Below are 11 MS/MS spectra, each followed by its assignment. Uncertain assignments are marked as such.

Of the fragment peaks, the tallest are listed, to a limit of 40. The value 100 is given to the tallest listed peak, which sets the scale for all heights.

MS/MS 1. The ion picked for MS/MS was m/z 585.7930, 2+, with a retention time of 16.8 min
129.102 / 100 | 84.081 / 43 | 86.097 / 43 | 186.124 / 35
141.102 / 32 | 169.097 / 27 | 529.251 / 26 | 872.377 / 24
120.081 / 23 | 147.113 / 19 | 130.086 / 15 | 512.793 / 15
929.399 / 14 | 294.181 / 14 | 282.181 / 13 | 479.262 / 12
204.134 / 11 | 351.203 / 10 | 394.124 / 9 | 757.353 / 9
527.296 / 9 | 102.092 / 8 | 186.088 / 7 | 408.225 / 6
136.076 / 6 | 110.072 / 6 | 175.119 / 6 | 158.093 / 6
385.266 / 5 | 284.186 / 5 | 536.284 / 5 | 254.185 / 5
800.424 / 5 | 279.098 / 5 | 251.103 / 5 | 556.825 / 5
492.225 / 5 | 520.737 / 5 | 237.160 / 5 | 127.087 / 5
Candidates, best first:
* IK[Carbamidomethyl]DYDANFK (0.60)
* [Carbamidomethyl]-IKDYDANFK (0.10)
The fragments leave the site open.
What each peak is under the best match: 129.10 (y1-18) | 84.08 (immonium K-17) | 86.10 (immonium L/I) | 529.25 (y8(2+)) | 872.38 (y7) | 120.08 (immonium F) | 147.11 (y1) | 130.09 (y1-17) | 294.18 (y2) | 282.18 (b2-17) | 479.26 (y4) | 394.12 (internal DYD) | 757.35 (y6) | 408.23 (y3) | 136.08 (immonium Y) | 520.74 (y8-17(2+))

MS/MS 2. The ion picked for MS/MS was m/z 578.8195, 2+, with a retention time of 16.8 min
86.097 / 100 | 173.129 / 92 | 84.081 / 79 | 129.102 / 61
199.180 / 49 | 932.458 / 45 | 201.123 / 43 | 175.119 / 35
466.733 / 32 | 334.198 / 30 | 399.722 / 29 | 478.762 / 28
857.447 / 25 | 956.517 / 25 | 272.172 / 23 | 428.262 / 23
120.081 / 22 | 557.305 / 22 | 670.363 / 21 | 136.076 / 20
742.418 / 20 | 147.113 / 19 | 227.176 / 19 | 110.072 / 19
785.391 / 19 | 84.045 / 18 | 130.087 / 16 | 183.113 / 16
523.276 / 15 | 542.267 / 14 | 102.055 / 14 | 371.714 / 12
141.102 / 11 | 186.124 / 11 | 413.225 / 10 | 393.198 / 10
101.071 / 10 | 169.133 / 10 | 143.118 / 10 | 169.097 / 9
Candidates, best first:
* SIVDK[Carbamidomethyl]EGVPR (0.75)
What each peak is: 86.10 (immonium L/I) | 173.13 (a2) | 201.12 (b2) | 175.12 (y1) | 478.76 (y8(2+)) | 857.45 (y7) | 956.52 (y8) | 272.17 (y2) | 428.26 (y4) | 557.31 (y5) | 742.42 (y6) | 84.05 (immonium E-18) | 183.11 (b2-18) | 102.06 (immonium E) | 371.71 (y6(2+))

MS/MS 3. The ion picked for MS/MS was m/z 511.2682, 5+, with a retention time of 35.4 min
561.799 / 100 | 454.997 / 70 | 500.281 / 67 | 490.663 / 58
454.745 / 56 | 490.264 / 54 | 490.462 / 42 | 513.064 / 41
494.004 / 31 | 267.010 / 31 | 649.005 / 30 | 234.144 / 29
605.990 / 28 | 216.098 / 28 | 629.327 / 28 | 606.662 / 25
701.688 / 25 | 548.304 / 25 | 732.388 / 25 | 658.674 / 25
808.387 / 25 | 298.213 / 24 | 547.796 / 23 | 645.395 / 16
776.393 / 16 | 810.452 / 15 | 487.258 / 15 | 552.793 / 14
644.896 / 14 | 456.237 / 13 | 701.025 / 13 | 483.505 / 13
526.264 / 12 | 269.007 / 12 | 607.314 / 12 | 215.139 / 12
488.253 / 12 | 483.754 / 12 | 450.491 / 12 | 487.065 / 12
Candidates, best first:
* TRLEEKVEHLEEGPM[Carbamidomethyl]IEQLSK (0.20)
* TRLEEKVEHLE[Carbamidomethyl]EGPMIEQLSK (0.05)
* TRLEEKVEHLEE[Carbamidomethyl]GPMIEQLSK (0.05)
* TRLEEKVEHLEEGPMIE[Carbamidomethyl]QLSK (0.05)
The fragments leave the site open.
What each peak is under the best match: 561.80 (b9(2+)) | 500.28 (b4) | 234.14 (y2) | 629.33 (b5) | 552.79 (b9-18(2+))

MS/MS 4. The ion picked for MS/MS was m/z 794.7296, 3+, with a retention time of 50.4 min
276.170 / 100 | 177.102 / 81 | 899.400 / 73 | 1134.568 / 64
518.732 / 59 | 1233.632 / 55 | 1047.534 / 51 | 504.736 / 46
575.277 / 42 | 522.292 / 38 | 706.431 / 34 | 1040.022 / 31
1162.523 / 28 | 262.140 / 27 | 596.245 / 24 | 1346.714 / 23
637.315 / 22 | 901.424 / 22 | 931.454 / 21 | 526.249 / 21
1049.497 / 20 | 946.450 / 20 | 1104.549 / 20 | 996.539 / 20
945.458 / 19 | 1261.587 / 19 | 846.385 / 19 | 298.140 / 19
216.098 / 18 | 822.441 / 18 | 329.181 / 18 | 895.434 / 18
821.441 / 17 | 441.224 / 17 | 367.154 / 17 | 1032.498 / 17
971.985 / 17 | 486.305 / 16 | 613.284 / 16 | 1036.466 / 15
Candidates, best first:
* FVH[Carbamidomethyl]SENQHLVSPEALDFLDK (0.35)
* [Carbamidomethyl]-FVHSENQHLVSPEALDFLDK (0.30)
The fragments leave the site open.
What each peak is under the best match: 899.40 (b7) | 1134.57 (y10) | 518.73 (b8(2+)) | 1233.63 (y11) | 1047.53 (y9) | 575.28 (b9(2+)) | 522.29 (y4) | 262.14 (y2) | 1346.71 (y12) | 637.32 (y5) | 526.25 (internal PEALD) | 298.14 (internal PEA) | 822.44 (y7+i) | 821.44 (y7) | 441.22 (b3) | 1036.47 (b8)

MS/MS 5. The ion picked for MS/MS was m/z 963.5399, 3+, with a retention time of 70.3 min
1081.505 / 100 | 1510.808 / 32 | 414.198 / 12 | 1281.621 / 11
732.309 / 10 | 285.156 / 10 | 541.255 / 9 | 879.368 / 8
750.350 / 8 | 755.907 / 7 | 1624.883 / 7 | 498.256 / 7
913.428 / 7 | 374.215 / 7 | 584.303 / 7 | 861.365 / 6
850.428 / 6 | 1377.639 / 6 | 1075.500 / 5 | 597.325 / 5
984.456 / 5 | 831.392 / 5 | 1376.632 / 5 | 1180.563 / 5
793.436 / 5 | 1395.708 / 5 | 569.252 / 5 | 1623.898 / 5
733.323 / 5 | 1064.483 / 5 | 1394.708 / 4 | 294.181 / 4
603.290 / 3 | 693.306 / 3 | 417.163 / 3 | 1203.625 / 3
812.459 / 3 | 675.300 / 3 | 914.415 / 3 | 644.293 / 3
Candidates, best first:
* [Carbamidomethyl]-VQELGLSAPLTVLPTITC[Carbamidomethyl]GHTIEILR (0.40)
What each peak is: 1510.81 (y13) | 414.20 (b3) | 285.16 (b2) | 755.91 (y13(2+)) | 584.30 (b5) | 1623.90 (y14) | 812.46 (y14(2+))

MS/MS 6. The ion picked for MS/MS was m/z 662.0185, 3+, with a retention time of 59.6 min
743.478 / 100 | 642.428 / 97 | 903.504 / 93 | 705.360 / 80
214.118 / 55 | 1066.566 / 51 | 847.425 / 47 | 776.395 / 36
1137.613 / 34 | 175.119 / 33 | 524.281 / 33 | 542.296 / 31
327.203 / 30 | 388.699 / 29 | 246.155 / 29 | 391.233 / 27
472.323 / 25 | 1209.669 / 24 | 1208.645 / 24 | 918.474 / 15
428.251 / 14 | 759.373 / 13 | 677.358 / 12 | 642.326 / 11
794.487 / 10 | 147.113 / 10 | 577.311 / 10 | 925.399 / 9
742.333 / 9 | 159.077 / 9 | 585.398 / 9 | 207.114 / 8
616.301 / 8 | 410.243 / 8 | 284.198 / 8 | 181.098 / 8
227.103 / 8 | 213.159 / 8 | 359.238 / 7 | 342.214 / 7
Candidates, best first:
* [Carbamidomethyl]-VGLTNYAAAYC[Carbamidomethyl]TGLLLAR (0.75)
What each peak is: 743.48 (y7) | 642.43 (y6) | 903.50 (y8) | 705.36 (b6) | 214.12 (b2) | 1066.57 (y9) | 847.43 (b8) | 776.40 (b7) | 1137.61 (y10) | 175.12 (y1) | 524.28 (b5-18) | 542.30 (b5) | 327.20 (b3) | 246.16 (y2) | 472.32 (y4) | 1208.65 (y11) | 918.47 (b9) | 428.25 (b4) | 759.37 (b7-17) | 677.36 (a6) | 159.08 (internal TG) | 585.40 (y5) | 410.24 (b4-18) | 284.20 (internal GLL) | 359.24 (y3) | 342.21 (y3-17)

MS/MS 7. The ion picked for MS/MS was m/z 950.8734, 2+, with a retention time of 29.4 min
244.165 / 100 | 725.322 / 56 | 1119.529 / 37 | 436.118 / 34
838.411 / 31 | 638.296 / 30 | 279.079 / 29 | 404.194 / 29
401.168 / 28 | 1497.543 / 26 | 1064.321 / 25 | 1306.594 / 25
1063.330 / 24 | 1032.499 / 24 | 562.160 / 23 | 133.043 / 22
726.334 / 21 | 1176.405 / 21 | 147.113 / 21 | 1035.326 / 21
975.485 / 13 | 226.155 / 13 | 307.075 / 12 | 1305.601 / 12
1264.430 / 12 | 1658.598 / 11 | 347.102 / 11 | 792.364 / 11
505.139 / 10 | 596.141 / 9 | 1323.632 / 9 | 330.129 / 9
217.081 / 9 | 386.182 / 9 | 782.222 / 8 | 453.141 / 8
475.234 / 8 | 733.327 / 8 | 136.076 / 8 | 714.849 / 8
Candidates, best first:
* C[Pyro-carbamidomethyl]YEC[Carbamidomethyl]GESGHLSYAC[Carbamidomethyl]PK (0.75)
What each peak is: 244.17 (y2) | 725.32 (y6) | 1119.53 (y10) | 436.12 (b3) | 838.41 (y7) | 638.30 (y5) | 279.08 (a2) | 404.19 (y3) | 1497.54 (b13) | 1063.33 (b9) | 1032.50 (y9) | 133.04 (immonium C(cam)) | 1176.41 (b10) | 147.11 (y1) | 1035.33 (a9) | 975.49 (y8) | 226.16 (y2-18) | 307.08 (b2) | 1305.60 (y12) | 347.10 (internal EC[Carbamidomethyl]G) | 596.14 (b4) | 217.08 (internal ES) | 782.22 (b6) | 453.14 (internal YEC[Carbamidomethyl]) | 475.23 (y4) | 733.33 (y13(2+)) | 136.08 (immonium Y)

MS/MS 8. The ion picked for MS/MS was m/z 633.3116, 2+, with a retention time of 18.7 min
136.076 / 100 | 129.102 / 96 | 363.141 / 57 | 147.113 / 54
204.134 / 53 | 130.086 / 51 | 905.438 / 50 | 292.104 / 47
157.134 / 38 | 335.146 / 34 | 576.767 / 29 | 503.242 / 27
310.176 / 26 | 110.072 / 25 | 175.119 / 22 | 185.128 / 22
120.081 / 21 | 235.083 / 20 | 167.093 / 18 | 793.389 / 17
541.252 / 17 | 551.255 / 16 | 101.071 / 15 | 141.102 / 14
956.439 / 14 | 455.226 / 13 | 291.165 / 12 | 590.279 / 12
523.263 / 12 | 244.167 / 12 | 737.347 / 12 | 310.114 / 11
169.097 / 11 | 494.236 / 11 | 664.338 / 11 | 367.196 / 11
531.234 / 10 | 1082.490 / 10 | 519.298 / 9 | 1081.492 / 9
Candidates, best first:
* LAGDH[Carbamidomethyl]IEYYK (0.70)
What each peak is: 136.08 (immonium Y) | 129.10 (y1-18) | 147.11 (y1) | 130.09 (y1-17) | 157.13 (a2) | 576.77 (y9(2+)) | 310.18 (y2) | 110.07 (immonium H) | 185.13 (b2) | 793.39 (b7) | 541.25 (y8(2+)) | 551.26 (b5) | 956.44 (b8) | 455.23 (y6(2+)) | 523.26 (a5) | 310.11 (internal DH[Carbamidomethyl]) | 664.34 (b6) | 1082.49 (y8+i) | 1081.49 (y8)

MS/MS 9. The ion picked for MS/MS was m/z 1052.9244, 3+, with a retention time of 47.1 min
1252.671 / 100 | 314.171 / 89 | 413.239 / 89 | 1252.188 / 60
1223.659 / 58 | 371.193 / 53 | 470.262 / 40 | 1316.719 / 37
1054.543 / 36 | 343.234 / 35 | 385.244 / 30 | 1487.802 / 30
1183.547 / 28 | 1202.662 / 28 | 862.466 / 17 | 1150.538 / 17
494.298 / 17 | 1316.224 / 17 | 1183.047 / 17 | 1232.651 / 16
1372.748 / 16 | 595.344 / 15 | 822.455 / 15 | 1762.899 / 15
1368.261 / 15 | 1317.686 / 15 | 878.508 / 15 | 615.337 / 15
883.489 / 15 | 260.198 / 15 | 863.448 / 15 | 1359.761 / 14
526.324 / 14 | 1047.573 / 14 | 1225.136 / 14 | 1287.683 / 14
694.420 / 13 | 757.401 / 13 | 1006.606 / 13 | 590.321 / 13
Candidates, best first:
* ALEVIK[Carbamidomethyl]PAHILQEKEEQHQLAVTAYLK (0.15)
* ALEVIKPAHILQEKEEQH[Carbamidomethyl]QLAVTAYLK (0.05)
* ALEVIKPAH[Carbamidomethyl]ILQEKEEQHQLAVTAYLK (0.05)
The fragments leave the site open.
What each peak is under the best match: 314.17 (b3) | 413.24 (b4) | 1223.66 (y21(2+)) | 371.19 (internal LQE) | 1316.72 (y22(2+)+i) | 385.24 (a4) | 494.30 (y4) | 1316.22 (y22(2+)) | 1372.75 (y23(2+)) | 595.34 (y5) | 260.20 (y2) | 526.32 (b5) | 694.42 (y6) | 1006.61 (y9)

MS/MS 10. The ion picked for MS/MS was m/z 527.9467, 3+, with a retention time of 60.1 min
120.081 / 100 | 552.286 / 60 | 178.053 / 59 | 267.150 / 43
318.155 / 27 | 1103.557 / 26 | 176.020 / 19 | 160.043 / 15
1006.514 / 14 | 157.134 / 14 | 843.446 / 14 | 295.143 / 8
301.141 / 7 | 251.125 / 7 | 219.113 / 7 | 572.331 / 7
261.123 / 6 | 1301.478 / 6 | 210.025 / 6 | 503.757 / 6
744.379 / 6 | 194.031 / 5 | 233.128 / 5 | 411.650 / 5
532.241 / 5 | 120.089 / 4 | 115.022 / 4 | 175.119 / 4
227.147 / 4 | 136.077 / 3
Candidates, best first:
* FFALPYVD[Carbamidomethyl]HFLR (0.65)
* FFALPYVDH[Carbamidomethyl]FLR (0.05)
The fragments leave the site open.
What each peak is under the best match: 120.08 (immonium F) | 552.29 (y8(2+)) | 267.15 (a2) | 1103.56 (y8) | 1006.51 (y7) | 843.45 (y6) | 295.14 (b2) | 219.11 (internal FA) | 572.33 (y4) | 261.12 (internal PY) | 503.76 (y7(2+)) | 744.38 (y5) | 233.13 (internal PY-28) | 532.24 (internal PYVD[Carbamidomethyl]) | 175.12 (y1) | 136.08 (immonium Y)

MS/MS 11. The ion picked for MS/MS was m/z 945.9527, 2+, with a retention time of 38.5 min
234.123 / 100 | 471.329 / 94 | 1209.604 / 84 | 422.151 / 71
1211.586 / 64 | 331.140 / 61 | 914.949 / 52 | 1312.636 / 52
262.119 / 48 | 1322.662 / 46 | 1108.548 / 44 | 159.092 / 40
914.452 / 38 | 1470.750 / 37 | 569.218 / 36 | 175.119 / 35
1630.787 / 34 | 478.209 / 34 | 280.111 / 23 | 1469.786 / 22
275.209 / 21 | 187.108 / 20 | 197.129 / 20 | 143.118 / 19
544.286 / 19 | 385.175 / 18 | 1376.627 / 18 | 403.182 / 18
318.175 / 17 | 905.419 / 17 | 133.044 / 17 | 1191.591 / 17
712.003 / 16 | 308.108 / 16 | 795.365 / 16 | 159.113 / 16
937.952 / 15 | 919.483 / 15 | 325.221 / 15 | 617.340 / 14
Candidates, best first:
* [Carbamidomethyl]-GFC[Carbamidomethyl]FITYTDEEPVKK (0.70)
What each peak is: 234.12 (a2) | 471.33 (y4) | 1209.60 (y10) | 422.15 (b3) | 262.12 (b2) | 1108.55 (y9) | 569.22 (b4) | 280.11 (internal FC[Carbamidomethyl]-28) | 275.21 (y2) | 197.13 (internal PV) | 133.04 (immonium C(cam)) | 1191.59 (y10-18) | 308.11 (internal FC[Carbamidomethyl]) | 325.22 (internal PVK)

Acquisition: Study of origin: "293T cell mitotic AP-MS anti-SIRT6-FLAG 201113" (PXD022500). Taxonomy: Homo sapiens. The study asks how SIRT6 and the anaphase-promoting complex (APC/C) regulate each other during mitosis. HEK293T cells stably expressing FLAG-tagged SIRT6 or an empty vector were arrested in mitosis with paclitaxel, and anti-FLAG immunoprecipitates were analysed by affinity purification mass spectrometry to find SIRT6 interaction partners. Digestion of the proteins employed trypsin. Which instrument and fragmentation? Q Exactive HF and HCD.